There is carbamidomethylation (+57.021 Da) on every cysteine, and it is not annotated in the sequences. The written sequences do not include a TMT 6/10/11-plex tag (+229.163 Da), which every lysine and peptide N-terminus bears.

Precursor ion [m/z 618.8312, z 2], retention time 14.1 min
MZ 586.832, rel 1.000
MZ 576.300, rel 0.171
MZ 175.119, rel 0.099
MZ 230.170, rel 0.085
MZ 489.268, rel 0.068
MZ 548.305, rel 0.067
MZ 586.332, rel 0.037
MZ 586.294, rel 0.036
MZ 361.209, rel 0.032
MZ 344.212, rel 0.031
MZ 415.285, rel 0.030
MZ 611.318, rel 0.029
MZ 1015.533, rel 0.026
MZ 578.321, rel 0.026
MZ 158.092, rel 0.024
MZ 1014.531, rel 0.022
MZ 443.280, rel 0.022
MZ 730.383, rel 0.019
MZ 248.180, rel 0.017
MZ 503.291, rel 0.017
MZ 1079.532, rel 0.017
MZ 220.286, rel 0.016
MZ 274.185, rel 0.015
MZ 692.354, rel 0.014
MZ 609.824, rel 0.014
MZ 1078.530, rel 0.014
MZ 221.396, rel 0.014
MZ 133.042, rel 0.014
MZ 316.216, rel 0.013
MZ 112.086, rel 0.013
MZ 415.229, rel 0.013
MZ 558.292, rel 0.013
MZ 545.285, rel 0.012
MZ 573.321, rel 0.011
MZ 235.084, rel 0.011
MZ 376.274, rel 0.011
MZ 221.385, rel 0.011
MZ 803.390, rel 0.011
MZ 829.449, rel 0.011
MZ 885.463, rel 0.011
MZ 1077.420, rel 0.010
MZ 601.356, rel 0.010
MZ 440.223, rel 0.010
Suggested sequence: NVGM[Oxidation]SASGLR, 90%
Elemental formula: C47[13C]4H90N15[15N]O17S; Theoretical neutral mass: 1235.6495 Da; Cleavages seen: 4 of 9; Order not fixed by the main ion series: G3-S5, A6-L9
Peaks accounted for: parent-CH4SO 2+ = 586.832, y1 = 175.119, whole tag = 230.170, b1 = 344.212, a2 = 415.285, y1-NH3 = 158.092, b2 = 443.280, y8-CH4SO = 730.383, y5 = 503.291, parent-H2O 2+ = 609.824, a1 = 316.216, imm(R-NH3) = 112.086, y4-NH3 = 415.229, y9-CH4SO = 829.449, b8-CH4SO = 885.463

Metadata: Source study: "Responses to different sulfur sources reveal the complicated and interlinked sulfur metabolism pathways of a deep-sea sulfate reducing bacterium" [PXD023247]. The sample was prepared from Oceanidesulfovibrio marinus. Conditions of this sample: run type: fraction series; strain: CS1; material: cells. For digestion, trypsin was used. Fragment spectra were generated by HCD and measured on Q Exactive Plus.